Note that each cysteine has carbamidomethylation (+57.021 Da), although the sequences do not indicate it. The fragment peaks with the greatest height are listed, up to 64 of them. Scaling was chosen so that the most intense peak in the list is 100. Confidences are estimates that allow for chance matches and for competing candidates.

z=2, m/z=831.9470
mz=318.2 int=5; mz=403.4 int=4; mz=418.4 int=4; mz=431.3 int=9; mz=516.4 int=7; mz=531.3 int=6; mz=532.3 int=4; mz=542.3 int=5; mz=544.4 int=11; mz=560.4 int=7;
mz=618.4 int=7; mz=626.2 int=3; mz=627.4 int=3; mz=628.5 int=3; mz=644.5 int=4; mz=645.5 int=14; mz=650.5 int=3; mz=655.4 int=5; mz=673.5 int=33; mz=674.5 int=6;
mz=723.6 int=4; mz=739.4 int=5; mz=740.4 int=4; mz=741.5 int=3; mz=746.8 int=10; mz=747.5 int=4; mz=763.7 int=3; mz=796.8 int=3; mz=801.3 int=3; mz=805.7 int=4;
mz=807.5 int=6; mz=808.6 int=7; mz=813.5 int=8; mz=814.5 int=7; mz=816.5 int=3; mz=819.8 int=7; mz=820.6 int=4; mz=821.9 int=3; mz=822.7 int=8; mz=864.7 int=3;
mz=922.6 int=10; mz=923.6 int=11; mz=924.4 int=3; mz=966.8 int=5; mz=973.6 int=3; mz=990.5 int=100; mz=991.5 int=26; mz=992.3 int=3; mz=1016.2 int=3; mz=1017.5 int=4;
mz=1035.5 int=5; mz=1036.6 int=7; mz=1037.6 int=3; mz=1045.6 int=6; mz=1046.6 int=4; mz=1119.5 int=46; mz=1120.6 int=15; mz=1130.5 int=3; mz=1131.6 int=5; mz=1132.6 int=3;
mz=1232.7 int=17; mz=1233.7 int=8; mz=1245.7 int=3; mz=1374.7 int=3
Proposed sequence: GIFILEPFQSLENR (0.99)
Modified residues: none
Elemental formula: C77H119N19O22
Precursor mass error: +1.0 ppm
Cleavages seen: 9 of 13
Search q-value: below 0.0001
Annotated peaks: {"y3": 418.4, "y4": 531.3, "y5": 618.4, "y8": 990.5, "y9": 1119.5, "y9 2+": 560.4, "y10": 1232.7, "y12 2+": 746.8, "b3": 318.2, "b4": 431.3, "b5": 544.4, "b9": 1045.6, "b11": 1245.7, "b12": 1374.7, "y8-NH3": 973.6, "b6-H2O": 655.4, "a4": 403.4, "a5": 516.4, "a6": 645.5, "b6 or y11 2+": 673.5, "parent-H2O 2+": 822.7, "y8 isotope": 991.5, "b9 isotope": 1046.6, "y9 isotope": 1120.6, "y10 isotope": 1233.7}

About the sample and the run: Sample origin: Magallana gigas. Sample details: material: gill mitochondria; extract: phosphoprotein-enriched mitochondrial proteins. Digestion protease: trypsin. Fragment m/z values are accurate only to about 0.5.